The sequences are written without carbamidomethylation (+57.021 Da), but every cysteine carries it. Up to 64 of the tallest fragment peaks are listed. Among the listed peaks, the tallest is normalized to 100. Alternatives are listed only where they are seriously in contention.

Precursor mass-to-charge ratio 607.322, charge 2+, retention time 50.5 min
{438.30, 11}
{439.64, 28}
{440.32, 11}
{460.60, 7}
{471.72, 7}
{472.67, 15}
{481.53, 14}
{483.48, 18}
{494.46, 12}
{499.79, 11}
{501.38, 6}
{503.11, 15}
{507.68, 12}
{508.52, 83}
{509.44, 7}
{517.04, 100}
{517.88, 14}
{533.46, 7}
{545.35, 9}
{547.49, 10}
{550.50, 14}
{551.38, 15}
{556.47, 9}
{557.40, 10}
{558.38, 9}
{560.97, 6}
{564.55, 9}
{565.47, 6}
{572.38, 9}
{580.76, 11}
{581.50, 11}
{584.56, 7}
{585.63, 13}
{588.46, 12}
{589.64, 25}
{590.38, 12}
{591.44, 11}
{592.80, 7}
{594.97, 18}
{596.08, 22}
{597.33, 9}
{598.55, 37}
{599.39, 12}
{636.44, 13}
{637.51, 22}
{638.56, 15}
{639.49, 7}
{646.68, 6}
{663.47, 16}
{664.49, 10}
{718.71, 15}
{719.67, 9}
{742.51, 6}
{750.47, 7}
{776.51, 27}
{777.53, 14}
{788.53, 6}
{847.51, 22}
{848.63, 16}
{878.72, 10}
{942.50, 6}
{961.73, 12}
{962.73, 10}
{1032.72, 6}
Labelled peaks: y4 438.30; y5 +L 551.38; y6 +L 664.49; y7 +L 777.53; b6 663.47; b7 +L 776.51; b8 +A 847.51; b10 +NA 1032.72; b10^2+ 517.04; y10^2+ or b5 550.50; p-18^2+ 598.55
Ranked matches:
- NQHGLLLANAY	0.99
Chemical formula: C54H84N16O16; Bonds covered: 6 of 10; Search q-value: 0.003; Precursor neutral mass: 1212.629 Da; Order not shown by the fragments: N1-G4, N9-A10

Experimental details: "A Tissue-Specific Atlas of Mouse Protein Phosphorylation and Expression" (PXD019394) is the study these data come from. The sample analysed here came from Mus musculus. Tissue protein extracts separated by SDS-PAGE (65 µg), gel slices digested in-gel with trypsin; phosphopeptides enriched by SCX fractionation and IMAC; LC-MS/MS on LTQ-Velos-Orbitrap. Sample conditions: run type: fraction series; material: brain; extract: whole proteome, in-gel tryptic digest; fraction: 3. Protease for the digest: trypsin. The fragments were produced by CID. Fragments were measured at unit resolution, so match them within 0.5 m/z.